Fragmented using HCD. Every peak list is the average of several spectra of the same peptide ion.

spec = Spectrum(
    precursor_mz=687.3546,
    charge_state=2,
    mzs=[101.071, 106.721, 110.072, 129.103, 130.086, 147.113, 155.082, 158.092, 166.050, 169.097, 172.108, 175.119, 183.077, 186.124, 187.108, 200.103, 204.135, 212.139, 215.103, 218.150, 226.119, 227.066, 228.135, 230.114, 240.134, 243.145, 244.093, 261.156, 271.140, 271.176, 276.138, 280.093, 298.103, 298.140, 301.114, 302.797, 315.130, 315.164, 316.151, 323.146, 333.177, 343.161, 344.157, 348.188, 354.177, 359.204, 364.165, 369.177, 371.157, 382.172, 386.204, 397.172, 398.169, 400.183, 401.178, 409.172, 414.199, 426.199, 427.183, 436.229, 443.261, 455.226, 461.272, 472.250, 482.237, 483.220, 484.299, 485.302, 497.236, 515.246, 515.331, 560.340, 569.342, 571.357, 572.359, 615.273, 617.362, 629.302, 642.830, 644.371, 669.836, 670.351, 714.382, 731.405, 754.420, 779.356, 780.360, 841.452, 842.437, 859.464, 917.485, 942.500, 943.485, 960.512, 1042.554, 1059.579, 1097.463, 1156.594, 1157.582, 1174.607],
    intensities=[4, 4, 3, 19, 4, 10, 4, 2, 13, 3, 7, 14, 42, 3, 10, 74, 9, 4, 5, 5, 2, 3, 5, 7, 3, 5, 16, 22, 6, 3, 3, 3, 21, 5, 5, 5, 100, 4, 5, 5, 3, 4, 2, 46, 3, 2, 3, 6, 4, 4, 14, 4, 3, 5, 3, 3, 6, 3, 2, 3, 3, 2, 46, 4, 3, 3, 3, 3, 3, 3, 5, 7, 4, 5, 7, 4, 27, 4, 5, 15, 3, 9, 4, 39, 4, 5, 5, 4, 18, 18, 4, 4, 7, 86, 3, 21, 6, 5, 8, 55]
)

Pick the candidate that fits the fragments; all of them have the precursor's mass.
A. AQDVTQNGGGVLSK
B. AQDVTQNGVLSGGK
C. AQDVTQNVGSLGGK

Choose B, AQDVTQNGVLSGGK.

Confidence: 99%
What each peak is: 101.07 (imm Q) | 129.10 (y1-H2O) | 130.09 (y1-NH3) | 147.11 (y1) | 172.11 (a2) | 183.08 (b2-NH3) | 186.12 (y2-H2O) | 187.11 (y2-NH3) | 200.10 (b2) | 204.14 (y2) | 215.10 (int. DV) | 230.11 (int. TQ) | 243.15 (y3-H2O) | 244.09 (int. QD) | 261.16 (y3) | 271.14 (int. NGV) | 298.10 (b3-NH3) | 298.14 (int. DVT-H2O) | 315.13 (b3) | 315.16 (int. LSGG) | 316.15 (int. DVT) | 343.16 (int. QDV) | 344.16 (int. TQN) | 348.19 (y4) | 386.20 (a4) | 397.17 (b4-NH3) | 401.18 (int. TQNG) | 414.20 (b4) | 443.26 (y5-H2O) | 461.27 (y5) | 472.25 (y10-NH3++) | 497.24 (b5-H2O) | 515.25 (b5) | 560.34 (y6) | 617.36 (y7) | 642.83 (y13-H2O++) | 714.38 (y8-NH3) | 731.41 (y8) | 841.45 (y9-H2O) | 842.44 (y9-NH3) | 859.46 (y9) | 942.50 (y10-H2O) | 943.49 (y10-NH3) | 960.51 (y10) | 1042.55 (y11-NH3) | 1059.58 (y11) | 1156.59 (y12-H2O) | 1157.58 (y12-NH3) | 1174.61 (y12)